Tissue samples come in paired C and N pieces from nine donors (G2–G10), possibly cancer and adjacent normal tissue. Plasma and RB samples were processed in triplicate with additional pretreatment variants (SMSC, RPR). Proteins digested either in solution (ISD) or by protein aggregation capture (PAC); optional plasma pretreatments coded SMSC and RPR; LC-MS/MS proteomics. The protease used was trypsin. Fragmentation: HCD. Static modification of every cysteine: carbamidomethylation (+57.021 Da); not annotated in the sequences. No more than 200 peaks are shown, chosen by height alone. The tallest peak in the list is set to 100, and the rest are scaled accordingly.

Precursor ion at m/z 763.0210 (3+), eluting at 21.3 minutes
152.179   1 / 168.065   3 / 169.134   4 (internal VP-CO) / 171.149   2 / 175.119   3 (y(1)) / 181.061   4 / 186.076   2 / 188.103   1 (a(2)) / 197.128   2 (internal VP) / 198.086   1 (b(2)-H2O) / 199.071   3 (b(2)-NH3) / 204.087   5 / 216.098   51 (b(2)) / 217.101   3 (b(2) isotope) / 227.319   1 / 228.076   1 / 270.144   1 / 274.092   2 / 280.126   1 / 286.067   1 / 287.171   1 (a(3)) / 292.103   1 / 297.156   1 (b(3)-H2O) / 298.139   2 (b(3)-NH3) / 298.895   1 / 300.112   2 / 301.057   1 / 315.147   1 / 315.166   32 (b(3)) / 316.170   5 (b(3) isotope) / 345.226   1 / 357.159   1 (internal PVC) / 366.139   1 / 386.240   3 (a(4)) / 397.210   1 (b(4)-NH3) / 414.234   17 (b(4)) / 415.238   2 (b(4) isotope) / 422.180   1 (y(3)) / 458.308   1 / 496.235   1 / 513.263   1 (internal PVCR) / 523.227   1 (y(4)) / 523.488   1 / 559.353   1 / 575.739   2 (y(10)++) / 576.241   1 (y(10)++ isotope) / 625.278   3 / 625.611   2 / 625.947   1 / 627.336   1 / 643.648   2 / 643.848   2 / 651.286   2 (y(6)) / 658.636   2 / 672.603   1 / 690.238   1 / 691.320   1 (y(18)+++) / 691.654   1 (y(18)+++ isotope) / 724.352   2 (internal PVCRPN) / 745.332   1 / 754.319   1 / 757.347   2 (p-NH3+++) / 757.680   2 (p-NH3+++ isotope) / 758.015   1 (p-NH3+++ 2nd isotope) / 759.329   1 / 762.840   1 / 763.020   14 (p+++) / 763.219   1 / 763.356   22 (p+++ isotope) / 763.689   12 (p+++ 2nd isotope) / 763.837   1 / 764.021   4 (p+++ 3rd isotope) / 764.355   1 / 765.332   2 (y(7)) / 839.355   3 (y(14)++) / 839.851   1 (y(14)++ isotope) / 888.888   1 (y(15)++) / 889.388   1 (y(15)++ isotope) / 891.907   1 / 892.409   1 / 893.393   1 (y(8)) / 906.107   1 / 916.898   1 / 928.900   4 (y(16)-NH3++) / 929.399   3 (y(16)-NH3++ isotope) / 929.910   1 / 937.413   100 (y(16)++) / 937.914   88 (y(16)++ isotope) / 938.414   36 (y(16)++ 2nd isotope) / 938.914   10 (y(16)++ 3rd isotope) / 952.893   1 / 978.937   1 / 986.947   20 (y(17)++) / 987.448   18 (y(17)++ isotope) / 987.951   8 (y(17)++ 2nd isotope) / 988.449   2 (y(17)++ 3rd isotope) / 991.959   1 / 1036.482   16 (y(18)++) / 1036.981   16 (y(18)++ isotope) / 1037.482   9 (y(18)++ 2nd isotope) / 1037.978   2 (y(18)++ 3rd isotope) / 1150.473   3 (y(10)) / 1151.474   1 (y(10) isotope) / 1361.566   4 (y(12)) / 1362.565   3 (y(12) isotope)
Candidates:
  SQVVPVCRPNPCQNGATCSR [almost certain, 99%]
Calculated monoisotopic mass: 2286.0416 Da
Intensity explained: 90%
Bonds covered: 13 of 19
Residues the ladder does not order: S1-Q2, C7-R8, P9-N10, P11-C12, G15-A16, C18-S19